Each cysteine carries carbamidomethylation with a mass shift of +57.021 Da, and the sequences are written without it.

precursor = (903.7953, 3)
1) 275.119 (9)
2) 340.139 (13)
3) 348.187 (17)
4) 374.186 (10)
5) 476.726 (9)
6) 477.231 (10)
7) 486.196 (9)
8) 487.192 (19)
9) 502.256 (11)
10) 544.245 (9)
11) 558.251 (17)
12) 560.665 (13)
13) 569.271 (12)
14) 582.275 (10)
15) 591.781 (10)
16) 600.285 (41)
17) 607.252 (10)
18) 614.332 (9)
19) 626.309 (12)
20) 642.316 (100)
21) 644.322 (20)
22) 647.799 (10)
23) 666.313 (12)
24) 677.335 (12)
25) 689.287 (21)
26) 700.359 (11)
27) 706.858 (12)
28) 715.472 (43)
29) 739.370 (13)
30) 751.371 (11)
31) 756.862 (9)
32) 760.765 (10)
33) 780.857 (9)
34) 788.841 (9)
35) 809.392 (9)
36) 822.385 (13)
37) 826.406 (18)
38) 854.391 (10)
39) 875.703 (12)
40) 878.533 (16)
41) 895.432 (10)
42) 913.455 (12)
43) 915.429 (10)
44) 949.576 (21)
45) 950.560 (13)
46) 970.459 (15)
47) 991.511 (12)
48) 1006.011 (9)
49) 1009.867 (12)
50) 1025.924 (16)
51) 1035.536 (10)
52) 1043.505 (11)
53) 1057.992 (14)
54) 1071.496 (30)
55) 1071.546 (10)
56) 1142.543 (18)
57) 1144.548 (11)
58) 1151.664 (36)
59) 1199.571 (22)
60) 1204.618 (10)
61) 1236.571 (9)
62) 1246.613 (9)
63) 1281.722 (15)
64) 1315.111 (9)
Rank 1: RPDSSVPSSGTAGMVETTAYALLASLK [90%]
Modifications: none
Explained intensity: 44%
Species: Mus musculus
Measured neutral mass: 2708.364 Da
Order not shown by the fragments: R1-V6, S9-G10, M14-E16, A21-K27
Marked peaks: 476.726 b10-H2O++; 477.231 b10-H2O++ isotope; 591.781 b13-NH3++; 600.285 b13++; 642.316 b6; 715.472 y7; 739.370 b7; 826.406 b8; 878.533 y8; 895.432 b9-H2O; 949.576 y9; 970.459 b10; 1043.505 a11; 1071.496 b11; 1142.543 b12; 1151.664 y11; 1199.571 b13

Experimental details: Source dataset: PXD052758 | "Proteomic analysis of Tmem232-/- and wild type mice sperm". The specimen is from Mus musculus. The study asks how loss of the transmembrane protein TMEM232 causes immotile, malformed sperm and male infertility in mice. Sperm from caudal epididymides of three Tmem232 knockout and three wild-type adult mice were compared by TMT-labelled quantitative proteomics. Conditions of this sample: material: sperm from caudal epididymis; time: 8 weeks old; multiplexed genotypes: Tmem232 knockout and wild type. Digestion protease: trypsin. These spectra were measured on timsTOF Pro. Multiply charged fragments may be listed at their singly charged m/z, since the data were charge-deconvoluted.